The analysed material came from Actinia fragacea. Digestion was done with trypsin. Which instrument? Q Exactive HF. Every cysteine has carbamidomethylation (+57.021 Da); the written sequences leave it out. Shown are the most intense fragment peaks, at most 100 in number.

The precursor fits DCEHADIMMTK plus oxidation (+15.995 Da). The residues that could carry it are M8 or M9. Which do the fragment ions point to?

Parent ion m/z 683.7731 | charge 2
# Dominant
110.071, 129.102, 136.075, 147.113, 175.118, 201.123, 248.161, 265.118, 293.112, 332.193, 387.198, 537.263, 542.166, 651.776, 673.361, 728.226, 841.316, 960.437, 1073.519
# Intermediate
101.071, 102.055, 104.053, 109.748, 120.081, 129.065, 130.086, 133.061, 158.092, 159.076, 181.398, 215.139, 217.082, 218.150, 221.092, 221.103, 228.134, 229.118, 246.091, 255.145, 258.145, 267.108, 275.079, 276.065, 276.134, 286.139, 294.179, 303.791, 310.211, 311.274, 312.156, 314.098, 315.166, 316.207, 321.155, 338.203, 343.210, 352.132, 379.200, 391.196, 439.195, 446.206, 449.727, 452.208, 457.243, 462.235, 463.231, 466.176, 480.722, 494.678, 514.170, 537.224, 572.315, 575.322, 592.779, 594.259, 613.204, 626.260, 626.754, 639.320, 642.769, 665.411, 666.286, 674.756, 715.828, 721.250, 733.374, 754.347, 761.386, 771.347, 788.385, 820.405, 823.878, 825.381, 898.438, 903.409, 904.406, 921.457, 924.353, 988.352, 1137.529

Checked against y3 at 379.200, b8++ at 494.678 and b8 at 988.352: M8 fits, no fit for M9. The site is M8: DCEHADIM(+15.99)MTK.

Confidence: 0.99
Annotated peaks: [(102.055, "imm E"), (104.053, "imm M"), (110.071, "imm H"), (129.102, "y1-H2O"), (130.086, "y1-NH3"), (147.113, "y1"), (248.161, "y2"), (276.065, "b2"), (379.200, "y3"), (462.235, "y4-CH4SO"), (494.678, "b8++"), (514.170, "a4"), (542.166, "b4"), (575.322, "y5-CH4SO"), (594.259, "y10-CH4SO++"), (613.204, "b5"), (626.260, "y10++"), (639.320, "y5"), (651.776, "precursor-CH4SO++"), (728.226, "b6"), (754.347, "y6"), (761.386, "y7-CH4SO"), (825.381, "y7"), (841.316, "b7"), (898.438, "y8-CH4SO"), (924.353, "b8-CH4SO"), (988.352, "b8")]